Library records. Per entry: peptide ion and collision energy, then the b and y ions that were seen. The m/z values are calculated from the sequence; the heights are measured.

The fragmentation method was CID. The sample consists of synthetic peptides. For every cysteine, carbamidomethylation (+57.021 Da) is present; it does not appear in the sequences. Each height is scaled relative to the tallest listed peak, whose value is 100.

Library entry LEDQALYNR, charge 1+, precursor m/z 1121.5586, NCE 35
* 452.225 2% <y3>
* 557.257 1% <b5>
* 565.309 2% <y4>
* 636.346 4% <y5>
* 670.341 2% <b6>
* 764.405 100% <y6>
* 833.404 2% <b7>
* 879.432 40% <y7>

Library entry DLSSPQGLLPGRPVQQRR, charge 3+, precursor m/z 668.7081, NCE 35
* 229.118 5% <b2>
* 316.150 2% <b3>
* 392.233 5% <y6^2>
* 403.182 1% <b4>
* 470.283 2% <y7^2>
* 498.794 1% <y8^2>
* 547.320 51% <y9^2>
* 587.337 4% <y4>
* 603.863 36% <y10^2>
* 611.333 3% <b12^2>
* 628.294 2% <b6>
* 659.859 5% <b13^2>
* 660.405 11% <y11^2>
* 685.315 1% <b7>
* 688.915 33% <y12^2>
* 752.945 12% <y13^2>
* 783.458 3% <y6>
* 798.399 3% <b8>
* 801.471 100% <y14^2>
* 837.452 1% <b16^2>
* 844.987 26% <y15^2>
* 888.503 62% <y16^2>
* 911.483 2% <b9>
* 915.503 7% <b17^2>

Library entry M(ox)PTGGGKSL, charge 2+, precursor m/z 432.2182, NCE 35
* 132.102 6% <y1>
* 219.134 32% <y2>
* 231.140 2% <y5^2>
* 245.095 100% <b2>
* 310.174 16% <y7^2>
* 323.155 14% <b7^2>
* 346.143 25% <b3>
* 347.229 2% <y3>
* 358.701 7% <y8^2>
* 366.671 23% <b8^2>
* 403.165 6% <b4>
* 404.250 63% <y4>
* 460.186 5% <b5>
* 461.272 12% <y5>
* 517.208 9% <b6>
* 518.293 60% <y6>
* 619.341 85% <y7>
* 645.302 46% <b7>
* 716.394 10% <y8>
* 732.334 9% <b8>

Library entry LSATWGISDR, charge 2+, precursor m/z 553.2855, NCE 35
* 175.119 6% <y1>
* 201.123 10% <b2>
* 272.160 3% <b3>
* 274.145 1% <y5^2>
* 290.146 6% <y2>
* 367.185 5% <y6^2>
* 373.208 16% <b4>
* 377.178 50% <y3>
* 417.709 5% <y7^2>
* 453.227 15% <y8^2>
* 490.262 18% <y4>
* 496.743 10% <y9^2>
* 547.283 100% <y5>
* 559.287 2% <b5>
* 616.309 6% <b6>
* 729.393 15% <b7>
* 733.363 68% <y6>
* 816.425 3% <b8>
* 834.410 31% <y7>
* 905.448 44% <y8>
* 931.452 6% <b9>
* 992.480 9% <y9>

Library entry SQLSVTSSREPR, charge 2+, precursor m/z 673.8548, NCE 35
* 216.098 11% <b2>
* 272.172 66% <y2>
* 329.182 5% <b3>
* 366.193 3% <y6^2>
* 401.214 7% <y3>
* 416.214 4% <b4>
* 466.251 4% <y8^2>
* 509.767 4% <y9^2>
* 515.282 2% <b5>
* 538.273 3% <b10^2>
* 557.315 7% <y4>
* 566.309 8% <y10^2>
* 586.799 3% <b11^2>
* 616.330 8% <b6>
* 630.339 12% <y11^2>
* 644.347 11% <y5>
* 703.362 2% <b7>
* 731.379 5% <y6>
* 790.394 5% <b8>
* 832.427 8% <y7>
* 931.496 3% <y8>
* 946.495 14% <b9>
* 1018.528 5% <y9>
* 1075.538 100% <b10>
* 1131.612 2% <y10>
* 1172.591 8% <b11>

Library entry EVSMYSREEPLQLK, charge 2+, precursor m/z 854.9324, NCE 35
* 260.197 5% <y2>
* 388.255 5% <y3>
* 491.719 2% <b8^2>
* 501.340 1% <y4>
* 550.309 5% <y9^2>
* 556.240 1% <b9^2>
* 598.392 58% <y5>
* 604.766 5% <b10^2>
* 610.254 2% <b5>
* 631.841 4% <y10^2>
* 661.308 3% <b11^2>
* 697.286 7% <b6>
* 725.338 14% <b12^2>
* 727.435 9% <y6>
* 740.877 26% <y12^2>
* 781.880 10% <b13^2>
* 790.411 30% <y13^2>
* 982.430 14% <b8>
* 1012.579 2% <y8>
* 1099.611 11% <y9>
* 1111.472 100% <b9>
* 1208.525 1% <b10>
* 1262.674 6% <y10>
* 1321.609 27% <b11>
* 1393.714 2% <y11>
* 1449.668 33% <b12>
* 1480.746 2% <y12>
* 1562.752 21% <b13>

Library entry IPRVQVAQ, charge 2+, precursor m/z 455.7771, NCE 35
* 147.076 30% <y1>
* 211.144 1% <b2>
* 218.114 28% <y2>
* 317.182 7% <y3>
* 347.224 4% <b6^2>
* 367.245 5% <b3>
* 382.742 15% <b7^2>
* 399.235 23% <y7^2>
* 445.241 2% <y4>
* 466.314 3% <b4>
* 544.309 3% <y5>
* 594.372 18% <b5>
* 693.441 50% <b6>
* 700.410 5% <y6>
* 764.478 100% <b7>
* 797.463 12% <y7>

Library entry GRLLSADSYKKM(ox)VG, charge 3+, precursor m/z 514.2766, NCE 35
* 357.201 6% <b7^2>
* 371.202 6% <y6^2>
* 400.717 6% <b8^2>
* 414.718 100% <y7^2>
* 440.298 25% <b4>
* 450.238 31% <y4>
* 472.231 12% <y8^2>
* 482.248 12% <b9^2>
* 507.750 19% <y9^2>
* 527.330 6% <b5>
* 578.333 19% <y5>
* 598.367 19% <b6>
* 607.808 6% <y11^2>
* 610.343 19% <b11^2>
* 664.350 12% <y12^2>
* 683.861 25% <b12^2>
* 713.394 88% <b7>
* 741.396 6% <y6>
* 800.426 12% <b8>
* 963.489 6% <b9>

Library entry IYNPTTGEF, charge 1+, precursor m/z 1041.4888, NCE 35
* 391.198 3% <b3>
* 453.198 3% <y4>
* 554.246 4% <y5>
* 589.298 5% <b5>
* 651.298 100% <y6>
* 690.346 13% <b6>
* 747.367 14% <b7>
* 765.341 41% <y7>
* 876.410 46% <b8>

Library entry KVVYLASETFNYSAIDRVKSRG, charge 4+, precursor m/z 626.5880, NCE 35
* 182.783 2% <y5^3>
* 228.171 3% <b2>
* 234.817 3% <y6^3>
* 302.197 1% <b5^2>
* 310.854 2% <y8^3>
* 319.172 2% <y3>
* 327.239 7% <b3>
* 337.715 3% <b6^2>
* 351.722 17% <y6^2>
* 363.544 3% <y10^3>
* 381.231 3% <b7^2>
* 409.236 3% <y7^2>
* 417.898 6% <y11^3>
* 445.753 3% <b8^2>
* 447.267 8% <y4>
* 455.913 12% <y12^3>
* 465.778 7% <y8^2>
* 490.302 12% <b4>
* 496.277 12% <b9^2>
* 501.296 25% <y9^2>
* 504.935 30% <y13^3>
* 538.618 28% <y14^3>
* 544.812 52% <y10^2>
* 546.336 15% <y5>
* 569.811 17% <b10^2>
* 581.632 12% <y15^3>
* 603.386 32% <b5>
* 610.643 37% <y16^3>
* 634.322 6% <y17^3>
* 672.017 13% <y18^3>
* 674.424 44% <b6>
* 683.365 80% <y12^2>
* 686.362 4% <b18^3>
* 702.437 4% <y6>
* 708.364 9% <b12^2>
* 726.371 27% <y19^3>
* 729.060 2% <b19^3>
* 751.880 3% <b13^2>
* 756.900 100% <y13^2>
* 758.071 29% <b20^3>
* 759.394 58% <y20^3>
* 761.456 16% <b7>
* 787.398 5% <b14^2>
* 792.417 50% <y21^3>
* 807.423 75% <y14^2>
* 810.104 7% <b21^3>
* 817.464 2% <y7>
* 843.940 2% <b15^2>
* 871.945 23% <y15^2>
* 890.498 18% <b8>
* 901.454 3% <b16^2>
* 915.461 39% <y16^2>
* 950.979 28% <y17^2>
* 991.546 14% <b9>
* 1007.521 13% <y18^2>
* 1029.039 3% <b18^2>
* 1089.053 10% <y19^2>
* 1138.614 4% <b10>
* 1252.657 2% <b11>

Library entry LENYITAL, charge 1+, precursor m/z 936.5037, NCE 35
* 357.177 3% <b3>
* 520.240 19% <b4>
* 580.334 3% <y5>
* 633.324 53% <b5>
* 694.377 8% <y6>
* 734.372 28% <b6>
* 805.409 100% <b7>
* 823.420 4% <y7>

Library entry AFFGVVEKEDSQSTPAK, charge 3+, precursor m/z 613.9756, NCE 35
* 219.113 10% <b2>
* 315.203 5% <y3>
* 316.174 1% <y6^2>
* 359.690 1% <y7^2>
* 366.181 5% <b3>
* 416.250 5% <y4>
* 417.204 2% <y8^2>
* 423.203 4% <b4>
* 503.282 10% <y5>
* 504.263 6% <b9^2>
* 522.271 17% <b5>
* 545.772 4% <y10^2>
* 561.777 5% <b10^2>
* 605.293 3% <b11^2>
* 621.340 3% <b6>
* 631.341 5% <y6>
* 659.828 35% <y12^2>
* 669.322 8% <b12^2>
* 709.362 8% <y13^2>
* 712.838 8% <b13^2>
* 718.373 5% <y7>
* 737.873 35% <y14^2>
* 750.382 3% <b7>
* 763.362 3% <b14^2>
* 811.407 87% <y15^2>
* 811.888 100% <b15^2>
* 833.400 4% <y8>
* 847.407 2% <b16^2>
* 884.941 2% <y16^2>
* 962.443 1% <y9>
* 1007.520 2% <b9>

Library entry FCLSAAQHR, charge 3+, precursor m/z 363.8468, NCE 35
* 175.119 3% <y1>
* 256.140 4% <y4^2>
* 291.659 14% <y5^2>
* 308.106 20% <b2>
* 312.178 7% <y2>
* 335.175 20% <y6^2>
* 391.717 100% <y7^2>
* 421.190 2% <b3>
* 440.236 7% <y3>
* 458.211 1% <b8^2>
* 471.732 30% <y8^2>
* 511.274 4% <y4>
* 579.260 4% <b5>
* 582.311 4% <y5>
* 669.343 4% <y6>

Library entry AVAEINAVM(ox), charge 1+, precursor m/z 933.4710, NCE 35
* 336.159 1% <y3>
* 371.193 3% <b4>
* 450.202 17% <y4>
* 484.277 7% <b5>
* 563.286 13% <y5>
* 598.320 17% <b6>
* 669.357 56% <b7>
* 692.328 6% <y6>
* 763.365 10% <y7>
* 768.425 100% <b8>